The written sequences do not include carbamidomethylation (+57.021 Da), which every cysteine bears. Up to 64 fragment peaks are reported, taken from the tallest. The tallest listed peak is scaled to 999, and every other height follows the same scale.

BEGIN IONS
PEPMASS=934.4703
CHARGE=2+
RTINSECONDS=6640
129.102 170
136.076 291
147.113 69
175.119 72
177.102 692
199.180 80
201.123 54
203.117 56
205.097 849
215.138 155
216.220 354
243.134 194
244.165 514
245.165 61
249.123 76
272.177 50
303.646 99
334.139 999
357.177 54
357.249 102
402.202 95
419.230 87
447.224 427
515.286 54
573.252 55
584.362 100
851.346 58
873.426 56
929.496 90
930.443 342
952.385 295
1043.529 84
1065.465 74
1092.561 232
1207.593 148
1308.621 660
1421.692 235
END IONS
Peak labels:
334.139,b3
205.097,b2
177.102,a2
1308.621,y11
244.165,y2
447.224,b4
136.076,Imm-Y
1092.561,y9
243.134,internal-EL
129.102,y1-H2O
215.138,internal-IT
1207.593,y10
357.249,y3
929.496,y8
419.230,a4
147.113,y1
357.177,internal-ENL
Candidate peptides:
  GFELITDYTDENLLPK (confident, 99%)
Modified residues: none; Calculated monoisotopic mass: 1866.9251 Da; Precursor mass error: +0.5 ppm; Bond coverage: 10 of 15; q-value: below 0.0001

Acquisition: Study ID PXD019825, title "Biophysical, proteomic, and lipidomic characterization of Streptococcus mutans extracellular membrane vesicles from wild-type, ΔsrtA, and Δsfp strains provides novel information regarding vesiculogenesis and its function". The sample is from Streptococcus mutans serotype C. Experimental condition: material: cytoplasmic membrane; medium: Terleckyj defined medium; genotype: srtA deletion. Protease for the digest: trypsin. Tandem mass spectra were obtained on Q Exactive HF.